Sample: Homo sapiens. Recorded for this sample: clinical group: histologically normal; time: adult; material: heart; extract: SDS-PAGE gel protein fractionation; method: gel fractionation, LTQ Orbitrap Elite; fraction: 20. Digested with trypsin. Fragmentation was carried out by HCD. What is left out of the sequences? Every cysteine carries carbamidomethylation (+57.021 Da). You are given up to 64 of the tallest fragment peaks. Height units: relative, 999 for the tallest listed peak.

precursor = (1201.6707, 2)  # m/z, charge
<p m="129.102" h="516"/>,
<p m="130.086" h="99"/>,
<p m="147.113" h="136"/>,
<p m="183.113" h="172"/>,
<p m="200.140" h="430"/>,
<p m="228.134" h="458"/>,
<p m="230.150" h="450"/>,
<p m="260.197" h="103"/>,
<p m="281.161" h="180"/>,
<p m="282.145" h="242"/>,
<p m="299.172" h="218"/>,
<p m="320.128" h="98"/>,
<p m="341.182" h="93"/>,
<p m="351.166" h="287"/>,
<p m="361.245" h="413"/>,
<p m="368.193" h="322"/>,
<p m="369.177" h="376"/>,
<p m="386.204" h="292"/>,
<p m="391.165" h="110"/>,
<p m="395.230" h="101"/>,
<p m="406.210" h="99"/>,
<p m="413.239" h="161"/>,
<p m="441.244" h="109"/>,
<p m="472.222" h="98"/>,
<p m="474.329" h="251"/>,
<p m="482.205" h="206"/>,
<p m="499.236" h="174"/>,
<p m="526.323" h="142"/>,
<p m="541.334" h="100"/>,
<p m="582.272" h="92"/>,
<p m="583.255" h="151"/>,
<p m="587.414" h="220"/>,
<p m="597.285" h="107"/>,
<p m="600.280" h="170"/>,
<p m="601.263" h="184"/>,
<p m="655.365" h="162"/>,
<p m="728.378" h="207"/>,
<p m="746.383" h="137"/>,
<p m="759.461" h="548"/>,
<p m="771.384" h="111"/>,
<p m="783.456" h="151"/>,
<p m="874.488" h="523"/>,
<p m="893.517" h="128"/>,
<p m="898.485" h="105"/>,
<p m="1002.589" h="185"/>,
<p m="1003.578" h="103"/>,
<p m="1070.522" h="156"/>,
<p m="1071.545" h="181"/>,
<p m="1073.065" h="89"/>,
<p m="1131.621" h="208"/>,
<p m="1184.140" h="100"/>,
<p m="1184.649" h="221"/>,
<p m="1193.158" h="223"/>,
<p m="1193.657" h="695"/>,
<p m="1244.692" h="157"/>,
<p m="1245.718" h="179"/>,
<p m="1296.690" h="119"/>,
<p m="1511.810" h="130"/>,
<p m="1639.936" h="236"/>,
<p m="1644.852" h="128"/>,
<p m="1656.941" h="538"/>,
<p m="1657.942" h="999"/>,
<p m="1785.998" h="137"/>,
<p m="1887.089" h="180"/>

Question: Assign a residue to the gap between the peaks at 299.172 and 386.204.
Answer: Difference 87.032, in line with serine (S) (residue mass 87.032).

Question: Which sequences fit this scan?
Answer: QVASMTKPTTIIEKN(deam)GDILTLK (0.99)

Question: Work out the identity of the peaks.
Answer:
mz,ion
1657.942,y15 isotope
759.461,y7
1656.941,y15
874.488,y8
129.102,y1-H2O
228.134,b2
230.150,internal-TK
200.140,a2
361.245,y3
369.177,b4-NH3
368.193,b4-H2O
386.204,b4
474.329,y4
282.145,b3-NH3
1193.158,precursor-NH3++
587.414,y5
299.172,b3
1131.621,y10
728.378,b7-H2O
1002.589,y9
601.263,b6-NH3
281.161,b3-H2O
499.236,b5-H2O
600.280,b6-H2O
655.365,internal-PTTIIE
413.239,internal-PTTI
526.323,internal-PTTII
746.383,b7
147.113,y1
1511.810,b14-NH3
391.165,internal-ASMT
260.197,y2
130.086,y1-NH3
320.128,internal-SMT

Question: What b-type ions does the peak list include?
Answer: b2, b3, b4 and b7.

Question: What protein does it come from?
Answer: Fatty acid-binding protein, heart (FABP3, P05413), residues 32 to 53.

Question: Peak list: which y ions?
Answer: y1, y2, y3, y4, y5, y7, y8, y9, y10 and y15.